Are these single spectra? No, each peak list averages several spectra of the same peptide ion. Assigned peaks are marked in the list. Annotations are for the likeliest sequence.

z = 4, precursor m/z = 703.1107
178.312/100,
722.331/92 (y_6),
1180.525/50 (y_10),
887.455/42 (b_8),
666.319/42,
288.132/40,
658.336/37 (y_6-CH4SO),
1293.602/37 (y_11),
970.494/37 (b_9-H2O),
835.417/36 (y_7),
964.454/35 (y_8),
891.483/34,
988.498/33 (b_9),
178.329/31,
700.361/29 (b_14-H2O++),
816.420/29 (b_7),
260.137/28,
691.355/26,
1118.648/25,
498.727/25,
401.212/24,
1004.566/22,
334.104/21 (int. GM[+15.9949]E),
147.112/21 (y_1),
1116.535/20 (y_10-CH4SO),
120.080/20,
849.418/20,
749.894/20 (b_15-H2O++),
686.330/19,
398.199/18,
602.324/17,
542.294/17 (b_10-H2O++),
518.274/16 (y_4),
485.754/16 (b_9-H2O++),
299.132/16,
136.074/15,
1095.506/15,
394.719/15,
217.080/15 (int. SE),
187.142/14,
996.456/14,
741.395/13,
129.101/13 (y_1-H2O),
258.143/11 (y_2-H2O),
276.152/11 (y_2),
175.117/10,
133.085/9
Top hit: KAM[+15.9949]LQDIATLTGGTVISEEIGM[+15.9949]ELEK - high, 90%
Theoretical neutral mass: 2808.4137 Da; Explained intensity: 51%; Protein's organism: Escherichia coli; Order not shown by the fragments: K1-I7, L10-V15, S17-E18, G21-M22, E23-L24

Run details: Sample origin: Escherichia coli. The experiment used HCD for fragmentation.